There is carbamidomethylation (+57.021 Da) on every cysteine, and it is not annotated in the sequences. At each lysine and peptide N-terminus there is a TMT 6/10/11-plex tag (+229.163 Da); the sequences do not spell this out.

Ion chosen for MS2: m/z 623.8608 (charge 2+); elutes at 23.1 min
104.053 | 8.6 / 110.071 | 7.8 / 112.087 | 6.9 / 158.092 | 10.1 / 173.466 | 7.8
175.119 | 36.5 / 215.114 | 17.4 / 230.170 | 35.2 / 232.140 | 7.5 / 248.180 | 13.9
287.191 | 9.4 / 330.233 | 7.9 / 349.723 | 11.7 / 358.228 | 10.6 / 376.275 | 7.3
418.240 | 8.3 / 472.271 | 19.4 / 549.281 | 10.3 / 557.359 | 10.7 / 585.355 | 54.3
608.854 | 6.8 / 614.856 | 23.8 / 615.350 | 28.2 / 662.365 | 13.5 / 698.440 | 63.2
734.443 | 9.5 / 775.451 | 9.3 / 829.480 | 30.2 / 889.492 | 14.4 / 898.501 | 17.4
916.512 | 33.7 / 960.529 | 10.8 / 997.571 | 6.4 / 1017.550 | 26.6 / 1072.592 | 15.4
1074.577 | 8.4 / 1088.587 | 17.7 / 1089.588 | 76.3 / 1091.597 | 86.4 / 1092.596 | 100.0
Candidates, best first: {"GANLLMSVGR": "99%"}
Elemental formula: C50[13C]4H96N15[15N]O15S
Monoisotopic mass: 1245.7066 Da
Error: +0.3 ppm
Bonds covered: 9 of 9
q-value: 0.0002
Measured neutral mass: 1245.707 Da
Explained peaks:
ion	m/z
M immonium	104.053
R-NH3 immonium	112.087
y1-NH3	158.092
y1	175.119
y2-NH3	215.114
intact tag	230.170
y2	232.140
b1	287.191
a2	330.233
b2	358.228
y4	418.240
b3	472.271
y5	549.281
a4	557.359
b4	585.355
precursor-H2O++	614.856
precursor-NH3++	615.350
y6	662.365
b5	698.440
y7	775.451
b6	829.480
y8	889.492
b7-H2O	898.501
b7	916.512
y9	960.529
b8-H2O	997.571
b9	1072.592

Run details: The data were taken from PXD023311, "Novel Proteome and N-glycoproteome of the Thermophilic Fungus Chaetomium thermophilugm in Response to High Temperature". The specimen is from Thermochaetoides thermophila. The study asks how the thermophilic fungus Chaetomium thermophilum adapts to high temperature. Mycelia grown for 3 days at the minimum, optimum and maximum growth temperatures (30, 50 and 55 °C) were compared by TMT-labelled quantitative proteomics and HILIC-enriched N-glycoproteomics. The sample: strain: CGMCC 3.17990; material: mycelium; medium: CCM medium; time: 3 days growth; temperature: 30, 50 and 55 °C mixed in one TMT set; fraction: 15. The proteins had been digested by trypsin. Instrument: Q Exactive Plus; fragmentation: HCD.